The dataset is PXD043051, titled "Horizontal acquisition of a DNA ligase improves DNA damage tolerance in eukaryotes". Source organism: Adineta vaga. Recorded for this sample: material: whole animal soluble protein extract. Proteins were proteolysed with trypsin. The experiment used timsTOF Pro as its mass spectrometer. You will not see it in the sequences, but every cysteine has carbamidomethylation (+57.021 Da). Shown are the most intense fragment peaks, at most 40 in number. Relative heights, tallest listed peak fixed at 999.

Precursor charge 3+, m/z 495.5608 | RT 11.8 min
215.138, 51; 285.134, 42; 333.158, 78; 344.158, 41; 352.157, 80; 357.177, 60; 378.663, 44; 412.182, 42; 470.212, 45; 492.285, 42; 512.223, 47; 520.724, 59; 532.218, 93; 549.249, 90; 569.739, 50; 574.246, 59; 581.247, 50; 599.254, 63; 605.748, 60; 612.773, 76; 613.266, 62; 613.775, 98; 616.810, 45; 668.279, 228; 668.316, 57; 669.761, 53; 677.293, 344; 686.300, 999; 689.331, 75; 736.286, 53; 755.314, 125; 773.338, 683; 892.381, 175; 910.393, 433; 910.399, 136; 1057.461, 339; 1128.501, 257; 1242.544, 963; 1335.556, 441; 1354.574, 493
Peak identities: y4 at 549.249, y5 at 686.300, y6 at 773.338, y7 at 910.393, y8 at 1057.461, y9 at 1128.501, y10 at 1242.544, b3 at 357.177, y4-NH3 at 532.218, y6-NH3++ at 378.663, y7-H2O at 892.381, y8-NH3++ at 520.724, y10-H2O++ at 612.773, y10-NH3++ at 613.266, y11-NH3 at 1354.574, y11-H2O++ at 677.293, a2 at 215.138, FH internal at 285.134, NAF internal at 333.158, NAFH internal at 470.212
Putative peptide: IENAFHSHQMDR (99%)
Formula: C62H93N21O20S | Theoretical neutral mass: 1483.6626 Da | Mass error: -1.4 ppm | Cleavages seen: 7 of 11 | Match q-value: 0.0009 | Observed mass: 1483.661 Da